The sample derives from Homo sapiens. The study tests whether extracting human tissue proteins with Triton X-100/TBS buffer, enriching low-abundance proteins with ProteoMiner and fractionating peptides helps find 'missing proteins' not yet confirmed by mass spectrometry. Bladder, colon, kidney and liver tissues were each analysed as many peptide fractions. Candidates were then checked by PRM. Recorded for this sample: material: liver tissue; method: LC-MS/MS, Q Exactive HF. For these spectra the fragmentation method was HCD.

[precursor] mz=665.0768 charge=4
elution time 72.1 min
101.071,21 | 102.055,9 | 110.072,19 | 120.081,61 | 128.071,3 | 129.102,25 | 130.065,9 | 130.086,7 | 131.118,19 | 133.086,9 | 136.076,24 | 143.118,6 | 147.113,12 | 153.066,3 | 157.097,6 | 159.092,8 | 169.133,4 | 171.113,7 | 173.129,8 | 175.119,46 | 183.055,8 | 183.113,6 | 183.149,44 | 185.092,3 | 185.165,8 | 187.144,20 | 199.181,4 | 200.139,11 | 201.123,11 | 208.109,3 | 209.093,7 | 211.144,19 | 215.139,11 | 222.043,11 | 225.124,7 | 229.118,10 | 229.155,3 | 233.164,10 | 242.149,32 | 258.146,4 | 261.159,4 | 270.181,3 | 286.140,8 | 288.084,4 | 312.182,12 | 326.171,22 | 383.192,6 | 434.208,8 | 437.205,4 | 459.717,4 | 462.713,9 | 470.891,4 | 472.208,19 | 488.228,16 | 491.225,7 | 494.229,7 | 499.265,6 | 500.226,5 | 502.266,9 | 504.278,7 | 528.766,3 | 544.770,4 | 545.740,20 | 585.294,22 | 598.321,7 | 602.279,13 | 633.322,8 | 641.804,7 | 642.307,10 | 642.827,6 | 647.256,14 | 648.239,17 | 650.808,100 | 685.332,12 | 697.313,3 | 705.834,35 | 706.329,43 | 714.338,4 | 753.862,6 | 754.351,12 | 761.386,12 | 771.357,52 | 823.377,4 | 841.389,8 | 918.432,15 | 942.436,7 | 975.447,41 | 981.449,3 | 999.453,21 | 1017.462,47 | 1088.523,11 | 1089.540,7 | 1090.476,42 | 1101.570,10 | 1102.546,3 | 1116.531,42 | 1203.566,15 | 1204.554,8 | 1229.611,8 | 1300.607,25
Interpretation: FLTHGESSTGVLQPLDGFGELC[Carbamidomethyl]HR
Posterior probability: 99%
PTMs: carbamidomethylation on C22
Elemental formula: C116H177N33O37S
Monoisotopic mass: 2656.2704 Da
Mass error: +2.9 ppm
From protein: Alanine--glyoxylate aminotransferase (AGXT, P21549)
Neutral mass: 2656.278 Da
Residues the ladder does not order: F1-L2, T3-H4, G5-E6, S7-G10
Peak identities: immonium Q = 101.071, immonium E = 102.055, immonium H = 110.072, immonium F = 120.081, GV-CO internal = 129.102, GV internal = 157.097, y1+ = 175.119, PL-CO internal = 183.149, LT-CO internal = 187.144, LD-CO internal = 201.123, PL internal = 211.144, LT internal = 215.139, LD internal = 229.118, a2+ = 233.164, LQ internal = 242.149, TGV internal = 258.146, b2+ = 261.159, GVL internal = 270.181, LDG internal = 286.140, y2+ = 312.182, PLD internal = 326.171, PLDG internal = 383.192, y11+++ = 434.208, y7++ = 459.717, y3+ = 472.208, y8++ = 488.228, b4+ = 499.265, b10-H2O++ = 500.226, y9++ = 545.740, y4+ = 585.294, y10++ = 602.279, y11-H2O++ = 641.804, y11-H2O++ M+1 = 642.307, y11++ = 650.808, b6+ = 685.332, y5-NH3+ = 697.313, y12-H2O++ = 705.834, y12-NH3++ = 706.329, y5+ = 714.338, b7-H2O+ = 754.351, y6+ = 771.357, b8-H2O+ = 841.389, y7+ = 918.432, b9-H2O+ = 942.436, y8+ = 975.447, b10-H2O+ = 999.453, b10+ = 1017.462, y9+ = 1090.476, b11+ = 1116.531, y10+ = 1203.566, b12+ = 1229.611, y11+ = 1300.607